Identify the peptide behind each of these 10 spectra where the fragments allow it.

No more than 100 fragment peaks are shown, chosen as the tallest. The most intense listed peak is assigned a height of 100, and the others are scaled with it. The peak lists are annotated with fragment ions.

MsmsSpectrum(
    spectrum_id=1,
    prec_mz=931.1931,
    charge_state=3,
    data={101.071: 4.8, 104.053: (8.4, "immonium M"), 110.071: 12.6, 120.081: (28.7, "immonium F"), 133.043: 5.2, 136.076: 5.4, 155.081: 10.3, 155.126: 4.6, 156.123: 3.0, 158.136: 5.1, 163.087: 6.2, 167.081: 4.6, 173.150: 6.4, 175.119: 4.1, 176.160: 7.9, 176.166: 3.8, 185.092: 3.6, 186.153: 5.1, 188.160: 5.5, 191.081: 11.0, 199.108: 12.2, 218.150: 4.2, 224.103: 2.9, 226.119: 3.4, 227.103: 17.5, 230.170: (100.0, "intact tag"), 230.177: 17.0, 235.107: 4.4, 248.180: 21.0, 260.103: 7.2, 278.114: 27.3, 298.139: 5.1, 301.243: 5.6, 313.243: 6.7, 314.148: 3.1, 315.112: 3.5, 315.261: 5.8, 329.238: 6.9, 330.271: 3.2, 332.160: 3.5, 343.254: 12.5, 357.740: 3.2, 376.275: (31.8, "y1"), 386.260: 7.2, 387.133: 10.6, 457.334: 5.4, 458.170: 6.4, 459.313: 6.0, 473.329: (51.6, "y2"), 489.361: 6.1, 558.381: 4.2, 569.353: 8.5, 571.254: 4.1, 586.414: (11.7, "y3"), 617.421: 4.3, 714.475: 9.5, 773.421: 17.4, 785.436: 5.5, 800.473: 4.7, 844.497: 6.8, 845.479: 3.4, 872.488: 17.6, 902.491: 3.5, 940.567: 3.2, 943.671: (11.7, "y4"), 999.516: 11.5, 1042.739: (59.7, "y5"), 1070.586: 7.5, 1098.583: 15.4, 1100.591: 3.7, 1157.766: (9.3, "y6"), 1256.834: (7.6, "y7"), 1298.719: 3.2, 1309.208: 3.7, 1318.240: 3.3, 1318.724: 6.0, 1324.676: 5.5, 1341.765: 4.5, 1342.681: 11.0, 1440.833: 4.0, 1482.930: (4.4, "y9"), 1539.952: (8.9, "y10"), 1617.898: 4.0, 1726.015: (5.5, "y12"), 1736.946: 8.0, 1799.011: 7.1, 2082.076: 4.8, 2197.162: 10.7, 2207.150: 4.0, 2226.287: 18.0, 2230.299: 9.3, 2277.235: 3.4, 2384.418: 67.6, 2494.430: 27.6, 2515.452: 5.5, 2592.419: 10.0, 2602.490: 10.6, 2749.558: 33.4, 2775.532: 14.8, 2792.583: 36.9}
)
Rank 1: [TMT6plex]-FSMPGFK[Acetyl]GEGPEVDVK[TMT6plex]LPK[TMT6plex], 0.99
Formula: C121[13C]12H210N25[15N]3O34S
Calculated mass: 2790.5599 Da
Cleavages seen: 10 of 18
Source protein: Neuroblast differentiation-associated protein AHNAK (AHNAK, Q09666)
Observed mass: 2790.557 Da

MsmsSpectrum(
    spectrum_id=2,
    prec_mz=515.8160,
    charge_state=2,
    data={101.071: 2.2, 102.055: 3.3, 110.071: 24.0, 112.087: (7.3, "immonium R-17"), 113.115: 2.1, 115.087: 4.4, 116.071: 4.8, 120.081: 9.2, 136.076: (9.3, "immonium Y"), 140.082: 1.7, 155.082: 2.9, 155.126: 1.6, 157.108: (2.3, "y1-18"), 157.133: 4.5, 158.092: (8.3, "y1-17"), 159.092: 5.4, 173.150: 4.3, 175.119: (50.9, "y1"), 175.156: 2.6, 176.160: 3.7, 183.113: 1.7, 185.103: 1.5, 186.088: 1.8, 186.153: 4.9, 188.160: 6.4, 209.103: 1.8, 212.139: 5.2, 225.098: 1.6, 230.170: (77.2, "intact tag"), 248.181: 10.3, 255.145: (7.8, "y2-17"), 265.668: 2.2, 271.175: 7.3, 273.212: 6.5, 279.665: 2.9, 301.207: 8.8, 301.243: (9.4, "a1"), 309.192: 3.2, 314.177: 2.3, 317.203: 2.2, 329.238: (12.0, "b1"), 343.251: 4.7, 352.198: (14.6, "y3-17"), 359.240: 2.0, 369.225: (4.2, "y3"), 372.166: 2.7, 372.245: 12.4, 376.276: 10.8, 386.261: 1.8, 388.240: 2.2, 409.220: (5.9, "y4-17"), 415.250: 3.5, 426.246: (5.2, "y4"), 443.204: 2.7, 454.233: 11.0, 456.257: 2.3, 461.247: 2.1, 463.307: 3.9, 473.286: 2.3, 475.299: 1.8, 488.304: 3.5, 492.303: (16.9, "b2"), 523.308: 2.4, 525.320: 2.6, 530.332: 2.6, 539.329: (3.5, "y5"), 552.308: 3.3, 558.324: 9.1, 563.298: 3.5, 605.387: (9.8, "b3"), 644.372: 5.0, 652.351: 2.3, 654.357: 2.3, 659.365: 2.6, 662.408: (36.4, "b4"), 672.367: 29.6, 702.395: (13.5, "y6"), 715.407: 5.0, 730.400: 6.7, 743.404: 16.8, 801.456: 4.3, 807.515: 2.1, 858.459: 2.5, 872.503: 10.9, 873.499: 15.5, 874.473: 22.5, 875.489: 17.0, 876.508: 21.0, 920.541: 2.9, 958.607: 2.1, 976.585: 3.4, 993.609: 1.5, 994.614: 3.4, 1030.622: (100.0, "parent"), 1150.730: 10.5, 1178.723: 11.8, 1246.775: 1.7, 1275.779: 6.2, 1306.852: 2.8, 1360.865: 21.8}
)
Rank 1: [TMT6plex]-VYLGPPR, 0.55
Observed mass: 1029.617 Da

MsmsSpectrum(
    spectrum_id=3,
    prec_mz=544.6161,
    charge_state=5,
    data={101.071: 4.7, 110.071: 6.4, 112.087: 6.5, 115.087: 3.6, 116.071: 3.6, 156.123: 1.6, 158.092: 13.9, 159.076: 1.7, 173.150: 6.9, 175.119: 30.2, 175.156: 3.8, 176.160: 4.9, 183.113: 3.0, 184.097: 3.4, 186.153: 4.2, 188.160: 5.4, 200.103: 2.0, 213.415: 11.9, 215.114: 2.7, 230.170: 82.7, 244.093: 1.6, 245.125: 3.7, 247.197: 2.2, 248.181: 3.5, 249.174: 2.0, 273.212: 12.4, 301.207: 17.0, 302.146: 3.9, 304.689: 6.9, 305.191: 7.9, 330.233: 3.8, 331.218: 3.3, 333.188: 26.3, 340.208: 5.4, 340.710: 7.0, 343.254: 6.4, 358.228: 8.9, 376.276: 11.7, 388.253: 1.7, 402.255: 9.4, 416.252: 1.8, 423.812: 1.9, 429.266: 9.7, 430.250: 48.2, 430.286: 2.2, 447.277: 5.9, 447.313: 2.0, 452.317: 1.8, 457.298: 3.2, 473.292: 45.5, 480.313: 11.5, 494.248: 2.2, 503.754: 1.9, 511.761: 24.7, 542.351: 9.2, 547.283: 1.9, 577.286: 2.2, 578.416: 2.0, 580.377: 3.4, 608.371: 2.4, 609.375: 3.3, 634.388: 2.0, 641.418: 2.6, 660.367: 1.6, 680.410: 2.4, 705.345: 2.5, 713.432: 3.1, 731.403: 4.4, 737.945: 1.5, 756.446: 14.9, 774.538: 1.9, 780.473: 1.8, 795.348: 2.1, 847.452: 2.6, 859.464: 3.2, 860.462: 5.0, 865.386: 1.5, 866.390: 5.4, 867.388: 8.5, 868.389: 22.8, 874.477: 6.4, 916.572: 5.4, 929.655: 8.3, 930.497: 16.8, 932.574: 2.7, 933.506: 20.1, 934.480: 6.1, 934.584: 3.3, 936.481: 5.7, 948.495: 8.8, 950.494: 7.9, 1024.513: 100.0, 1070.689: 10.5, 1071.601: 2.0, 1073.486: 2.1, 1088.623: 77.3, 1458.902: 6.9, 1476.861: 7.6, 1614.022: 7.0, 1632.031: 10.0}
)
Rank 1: unidentified
Observed mass: 2718.044 Da

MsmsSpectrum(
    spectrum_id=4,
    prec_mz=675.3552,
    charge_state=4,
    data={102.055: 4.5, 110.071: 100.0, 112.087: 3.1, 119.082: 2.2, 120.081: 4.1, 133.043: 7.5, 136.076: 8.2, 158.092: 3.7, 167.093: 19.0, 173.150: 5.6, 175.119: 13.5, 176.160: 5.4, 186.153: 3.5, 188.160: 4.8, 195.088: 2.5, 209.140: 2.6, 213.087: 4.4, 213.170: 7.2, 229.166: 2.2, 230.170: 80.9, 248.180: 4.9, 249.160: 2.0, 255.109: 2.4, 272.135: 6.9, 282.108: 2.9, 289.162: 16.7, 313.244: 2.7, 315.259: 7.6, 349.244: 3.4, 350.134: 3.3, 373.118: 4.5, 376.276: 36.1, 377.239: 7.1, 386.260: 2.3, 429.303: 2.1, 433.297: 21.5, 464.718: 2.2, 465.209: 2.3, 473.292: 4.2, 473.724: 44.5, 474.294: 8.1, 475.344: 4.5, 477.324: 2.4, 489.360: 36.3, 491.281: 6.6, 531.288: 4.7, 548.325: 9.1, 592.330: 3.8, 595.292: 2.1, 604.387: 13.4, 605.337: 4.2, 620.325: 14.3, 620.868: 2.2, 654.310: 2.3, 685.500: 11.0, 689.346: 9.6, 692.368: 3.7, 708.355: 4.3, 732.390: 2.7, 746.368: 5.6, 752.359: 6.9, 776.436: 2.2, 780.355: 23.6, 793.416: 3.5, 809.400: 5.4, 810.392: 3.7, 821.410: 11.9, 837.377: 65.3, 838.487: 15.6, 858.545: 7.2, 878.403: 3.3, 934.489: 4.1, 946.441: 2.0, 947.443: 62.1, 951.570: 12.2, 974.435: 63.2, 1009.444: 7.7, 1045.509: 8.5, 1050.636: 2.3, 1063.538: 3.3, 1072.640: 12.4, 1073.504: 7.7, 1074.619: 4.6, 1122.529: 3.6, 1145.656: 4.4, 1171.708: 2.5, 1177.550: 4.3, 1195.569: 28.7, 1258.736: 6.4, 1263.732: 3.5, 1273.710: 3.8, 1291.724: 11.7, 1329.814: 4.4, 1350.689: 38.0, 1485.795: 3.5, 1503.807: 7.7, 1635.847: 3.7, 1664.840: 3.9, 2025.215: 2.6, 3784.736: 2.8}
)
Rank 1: not identified
Observed mass: 2697.392 Da

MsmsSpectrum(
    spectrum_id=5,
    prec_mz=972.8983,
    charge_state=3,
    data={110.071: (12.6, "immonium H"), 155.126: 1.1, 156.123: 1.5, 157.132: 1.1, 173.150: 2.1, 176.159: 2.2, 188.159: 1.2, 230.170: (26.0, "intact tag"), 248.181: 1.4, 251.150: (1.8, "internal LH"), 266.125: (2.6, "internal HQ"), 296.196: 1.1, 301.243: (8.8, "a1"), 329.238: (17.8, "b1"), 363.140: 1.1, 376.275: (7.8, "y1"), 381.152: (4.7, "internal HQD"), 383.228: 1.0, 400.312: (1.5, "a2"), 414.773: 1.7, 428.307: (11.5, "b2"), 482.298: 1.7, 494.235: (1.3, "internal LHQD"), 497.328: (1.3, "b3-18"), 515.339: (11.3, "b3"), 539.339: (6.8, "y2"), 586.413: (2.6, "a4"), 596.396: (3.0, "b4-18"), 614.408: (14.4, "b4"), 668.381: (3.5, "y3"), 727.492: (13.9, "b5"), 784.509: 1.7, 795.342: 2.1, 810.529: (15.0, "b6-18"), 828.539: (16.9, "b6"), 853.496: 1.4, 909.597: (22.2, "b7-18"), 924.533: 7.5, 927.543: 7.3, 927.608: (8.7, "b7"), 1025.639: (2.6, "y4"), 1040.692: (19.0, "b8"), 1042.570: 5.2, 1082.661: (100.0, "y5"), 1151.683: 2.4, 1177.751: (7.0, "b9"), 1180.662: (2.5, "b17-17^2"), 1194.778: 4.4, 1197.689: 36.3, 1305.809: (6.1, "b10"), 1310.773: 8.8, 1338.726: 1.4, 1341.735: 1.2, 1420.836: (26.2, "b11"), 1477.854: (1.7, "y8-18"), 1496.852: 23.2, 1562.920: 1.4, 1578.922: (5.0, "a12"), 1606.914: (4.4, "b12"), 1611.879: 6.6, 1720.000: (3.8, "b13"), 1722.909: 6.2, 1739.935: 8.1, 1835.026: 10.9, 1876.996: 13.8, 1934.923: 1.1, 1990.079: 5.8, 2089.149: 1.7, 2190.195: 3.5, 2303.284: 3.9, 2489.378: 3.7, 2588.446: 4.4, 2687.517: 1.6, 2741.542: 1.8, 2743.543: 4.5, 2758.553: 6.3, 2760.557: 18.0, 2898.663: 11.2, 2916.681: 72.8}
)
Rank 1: [TMT6plex]-VVSVLTVLHQDWLNGK[TMT6plex]EYK[TMT6plex] as its M+1 isotope, 0.90
Formula: C127[13C]12H222N29[15N]3O35
Calculated mass: 2914.6889 Da
Cleavages seen: 18 of 18
Observed mass: 2915.673 Da (M+1 peak)

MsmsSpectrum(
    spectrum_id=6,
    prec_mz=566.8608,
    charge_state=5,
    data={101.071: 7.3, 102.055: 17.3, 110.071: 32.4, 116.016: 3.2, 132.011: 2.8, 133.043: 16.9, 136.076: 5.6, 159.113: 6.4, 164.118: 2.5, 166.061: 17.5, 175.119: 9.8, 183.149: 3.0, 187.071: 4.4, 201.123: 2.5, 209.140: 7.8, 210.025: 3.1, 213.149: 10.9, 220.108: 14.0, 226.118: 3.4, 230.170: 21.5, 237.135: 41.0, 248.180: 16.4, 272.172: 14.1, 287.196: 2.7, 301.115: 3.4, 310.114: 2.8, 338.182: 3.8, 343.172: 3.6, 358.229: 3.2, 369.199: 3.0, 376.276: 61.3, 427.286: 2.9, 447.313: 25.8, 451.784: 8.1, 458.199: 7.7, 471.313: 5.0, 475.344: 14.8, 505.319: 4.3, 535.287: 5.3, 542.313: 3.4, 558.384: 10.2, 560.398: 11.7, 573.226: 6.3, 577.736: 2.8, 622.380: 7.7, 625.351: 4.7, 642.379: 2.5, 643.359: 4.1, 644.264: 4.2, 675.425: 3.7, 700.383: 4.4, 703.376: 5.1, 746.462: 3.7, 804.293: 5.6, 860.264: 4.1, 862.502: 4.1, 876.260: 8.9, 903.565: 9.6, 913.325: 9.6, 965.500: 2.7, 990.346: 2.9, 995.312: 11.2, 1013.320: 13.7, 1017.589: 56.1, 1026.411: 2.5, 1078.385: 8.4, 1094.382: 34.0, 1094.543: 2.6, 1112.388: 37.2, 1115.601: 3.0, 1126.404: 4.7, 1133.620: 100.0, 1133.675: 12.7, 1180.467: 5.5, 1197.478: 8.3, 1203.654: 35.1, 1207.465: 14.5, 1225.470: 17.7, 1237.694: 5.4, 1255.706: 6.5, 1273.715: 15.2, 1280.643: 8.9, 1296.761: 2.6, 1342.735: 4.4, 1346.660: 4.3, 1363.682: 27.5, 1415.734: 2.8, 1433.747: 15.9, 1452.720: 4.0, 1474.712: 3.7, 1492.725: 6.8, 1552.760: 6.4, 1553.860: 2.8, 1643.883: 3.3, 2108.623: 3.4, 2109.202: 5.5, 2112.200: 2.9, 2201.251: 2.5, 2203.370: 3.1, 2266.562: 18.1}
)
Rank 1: unassigned
Observed mass: 2829.268 Da

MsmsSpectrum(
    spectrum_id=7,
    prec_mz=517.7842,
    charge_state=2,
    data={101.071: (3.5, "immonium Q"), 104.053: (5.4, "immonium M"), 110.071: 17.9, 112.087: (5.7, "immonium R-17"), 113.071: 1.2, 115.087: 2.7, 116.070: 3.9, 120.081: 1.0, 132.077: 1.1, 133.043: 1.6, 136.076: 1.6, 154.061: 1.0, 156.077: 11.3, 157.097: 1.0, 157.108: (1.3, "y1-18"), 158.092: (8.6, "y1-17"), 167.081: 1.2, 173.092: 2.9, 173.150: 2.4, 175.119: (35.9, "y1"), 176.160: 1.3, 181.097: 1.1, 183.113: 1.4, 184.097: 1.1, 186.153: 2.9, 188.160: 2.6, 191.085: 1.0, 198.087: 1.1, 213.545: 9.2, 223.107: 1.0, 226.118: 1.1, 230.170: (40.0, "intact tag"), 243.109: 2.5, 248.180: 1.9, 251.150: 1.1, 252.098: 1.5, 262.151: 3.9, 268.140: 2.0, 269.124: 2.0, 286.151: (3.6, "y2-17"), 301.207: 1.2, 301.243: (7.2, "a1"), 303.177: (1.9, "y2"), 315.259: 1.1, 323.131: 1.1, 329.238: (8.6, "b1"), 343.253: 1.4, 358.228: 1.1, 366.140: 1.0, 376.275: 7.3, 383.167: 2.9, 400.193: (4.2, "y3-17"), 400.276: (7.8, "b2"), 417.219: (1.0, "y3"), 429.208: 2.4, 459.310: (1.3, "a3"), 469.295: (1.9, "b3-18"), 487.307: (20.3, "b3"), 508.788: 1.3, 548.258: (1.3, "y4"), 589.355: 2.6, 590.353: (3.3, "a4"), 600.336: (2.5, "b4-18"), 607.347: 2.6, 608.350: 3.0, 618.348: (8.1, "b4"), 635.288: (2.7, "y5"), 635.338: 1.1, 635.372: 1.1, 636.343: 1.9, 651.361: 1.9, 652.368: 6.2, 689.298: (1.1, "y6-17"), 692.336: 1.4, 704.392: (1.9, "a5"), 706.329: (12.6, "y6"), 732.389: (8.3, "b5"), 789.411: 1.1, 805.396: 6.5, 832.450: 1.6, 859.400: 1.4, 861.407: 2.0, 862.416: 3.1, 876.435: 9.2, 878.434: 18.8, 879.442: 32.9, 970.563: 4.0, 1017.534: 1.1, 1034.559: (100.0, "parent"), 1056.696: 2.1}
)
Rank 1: [TMT6plex]-VASMNQR, 0.90
Formula: C39[13C]4H76N13[15N]O13S
Calculated mass: 1033.5542 Da
Cleavages seen: 6 of 6
Source protein: Kelch-like protein 36 (KLHL36, Q8N4N3)
Observed mass: 1033.554 Da

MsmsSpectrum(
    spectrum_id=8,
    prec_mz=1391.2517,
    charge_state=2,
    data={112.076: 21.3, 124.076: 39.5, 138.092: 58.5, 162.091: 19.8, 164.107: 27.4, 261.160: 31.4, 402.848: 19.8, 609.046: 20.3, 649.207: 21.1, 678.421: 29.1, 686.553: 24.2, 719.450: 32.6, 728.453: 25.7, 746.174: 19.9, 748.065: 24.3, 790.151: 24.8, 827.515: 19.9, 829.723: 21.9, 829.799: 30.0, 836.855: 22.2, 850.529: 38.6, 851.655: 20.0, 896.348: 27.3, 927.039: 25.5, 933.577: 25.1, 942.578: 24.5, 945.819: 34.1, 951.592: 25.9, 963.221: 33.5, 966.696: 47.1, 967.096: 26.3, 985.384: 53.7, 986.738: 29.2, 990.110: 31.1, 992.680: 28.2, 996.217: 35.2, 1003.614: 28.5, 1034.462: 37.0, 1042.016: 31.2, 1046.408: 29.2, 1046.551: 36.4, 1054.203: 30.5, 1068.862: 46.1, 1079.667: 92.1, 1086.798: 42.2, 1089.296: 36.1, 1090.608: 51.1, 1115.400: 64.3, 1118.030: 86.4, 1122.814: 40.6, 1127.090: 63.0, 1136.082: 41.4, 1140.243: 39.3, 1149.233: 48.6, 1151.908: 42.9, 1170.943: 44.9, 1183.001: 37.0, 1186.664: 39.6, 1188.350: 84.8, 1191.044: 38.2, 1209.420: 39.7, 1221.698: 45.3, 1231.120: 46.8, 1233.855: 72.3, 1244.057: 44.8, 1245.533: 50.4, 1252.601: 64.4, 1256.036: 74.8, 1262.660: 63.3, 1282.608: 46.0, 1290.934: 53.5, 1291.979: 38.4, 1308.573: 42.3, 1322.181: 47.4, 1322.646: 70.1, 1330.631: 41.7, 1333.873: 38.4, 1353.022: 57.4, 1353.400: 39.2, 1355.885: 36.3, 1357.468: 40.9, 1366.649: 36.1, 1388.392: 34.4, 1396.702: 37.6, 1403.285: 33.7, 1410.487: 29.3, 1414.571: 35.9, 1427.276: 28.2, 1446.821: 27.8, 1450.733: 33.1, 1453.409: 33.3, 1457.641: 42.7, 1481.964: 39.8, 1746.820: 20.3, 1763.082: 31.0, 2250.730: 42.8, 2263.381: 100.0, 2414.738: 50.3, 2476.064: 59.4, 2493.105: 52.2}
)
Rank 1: unidentified
Observed mass: 2780.489 Da

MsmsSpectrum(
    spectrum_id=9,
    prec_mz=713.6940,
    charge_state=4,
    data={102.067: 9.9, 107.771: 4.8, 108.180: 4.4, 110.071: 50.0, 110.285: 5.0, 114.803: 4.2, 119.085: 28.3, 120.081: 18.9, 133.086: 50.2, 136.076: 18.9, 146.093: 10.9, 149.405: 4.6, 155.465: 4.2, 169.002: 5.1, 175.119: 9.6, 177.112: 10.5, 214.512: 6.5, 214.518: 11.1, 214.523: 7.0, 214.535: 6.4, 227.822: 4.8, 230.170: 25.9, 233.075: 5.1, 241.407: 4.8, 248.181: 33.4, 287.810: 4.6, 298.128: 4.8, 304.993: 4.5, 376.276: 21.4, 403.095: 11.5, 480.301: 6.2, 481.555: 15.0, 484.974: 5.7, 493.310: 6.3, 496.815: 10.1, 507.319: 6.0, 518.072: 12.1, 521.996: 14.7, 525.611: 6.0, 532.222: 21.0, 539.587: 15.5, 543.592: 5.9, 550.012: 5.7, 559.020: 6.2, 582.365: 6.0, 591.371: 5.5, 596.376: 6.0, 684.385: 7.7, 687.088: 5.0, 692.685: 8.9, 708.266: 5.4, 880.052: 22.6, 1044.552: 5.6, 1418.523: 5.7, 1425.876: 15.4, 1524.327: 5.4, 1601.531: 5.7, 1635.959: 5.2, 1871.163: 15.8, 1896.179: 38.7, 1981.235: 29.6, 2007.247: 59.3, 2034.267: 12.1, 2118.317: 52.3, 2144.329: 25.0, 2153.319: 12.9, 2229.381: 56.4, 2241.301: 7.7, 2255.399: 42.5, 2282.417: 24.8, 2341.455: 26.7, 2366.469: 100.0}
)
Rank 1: unknown
Observed mass: 2850.747 Da

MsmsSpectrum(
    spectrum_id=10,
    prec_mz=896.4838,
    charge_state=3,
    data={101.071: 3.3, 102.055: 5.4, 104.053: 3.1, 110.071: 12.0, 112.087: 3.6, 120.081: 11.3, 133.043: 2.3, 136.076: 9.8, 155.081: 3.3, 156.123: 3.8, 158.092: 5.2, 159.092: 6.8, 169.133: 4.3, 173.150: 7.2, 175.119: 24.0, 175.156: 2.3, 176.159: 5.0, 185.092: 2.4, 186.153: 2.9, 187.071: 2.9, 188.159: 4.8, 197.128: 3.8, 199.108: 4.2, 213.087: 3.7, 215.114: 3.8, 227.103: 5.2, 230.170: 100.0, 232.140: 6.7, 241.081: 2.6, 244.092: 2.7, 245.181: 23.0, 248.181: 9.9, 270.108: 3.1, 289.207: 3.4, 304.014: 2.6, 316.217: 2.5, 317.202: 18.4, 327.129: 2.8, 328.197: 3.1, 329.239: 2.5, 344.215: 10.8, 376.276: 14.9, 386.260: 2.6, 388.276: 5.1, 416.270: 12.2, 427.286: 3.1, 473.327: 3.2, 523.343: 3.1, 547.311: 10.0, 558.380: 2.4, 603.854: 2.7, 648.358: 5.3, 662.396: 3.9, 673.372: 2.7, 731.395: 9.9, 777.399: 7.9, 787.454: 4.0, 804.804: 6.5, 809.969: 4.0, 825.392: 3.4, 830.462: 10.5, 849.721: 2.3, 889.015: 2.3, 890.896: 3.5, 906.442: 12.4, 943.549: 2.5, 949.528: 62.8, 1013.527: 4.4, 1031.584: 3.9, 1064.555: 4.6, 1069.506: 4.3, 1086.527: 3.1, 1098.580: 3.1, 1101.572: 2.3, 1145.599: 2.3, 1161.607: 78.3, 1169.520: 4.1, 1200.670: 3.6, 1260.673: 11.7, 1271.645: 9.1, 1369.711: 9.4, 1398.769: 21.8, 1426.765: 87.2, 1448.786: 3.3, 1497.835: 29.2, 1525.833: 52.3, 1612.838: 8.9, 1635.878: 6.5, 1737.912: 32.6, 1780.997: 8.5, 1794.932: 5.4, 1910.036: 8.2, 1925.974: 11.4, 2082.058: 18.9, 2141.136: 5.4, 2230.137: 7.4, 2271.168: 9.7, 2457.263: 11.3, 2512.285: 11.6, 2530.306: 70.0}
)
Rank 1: unassigned
Observed mass: 2686.430 Da

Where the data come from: organism=Homo sapiens. Cleavage enzyme: trypsin. MS used: Q Exactive HF-X. These are deconvoluted peaks, so an ion of higher charge, the precursor included, can appear at its 1+ m/z.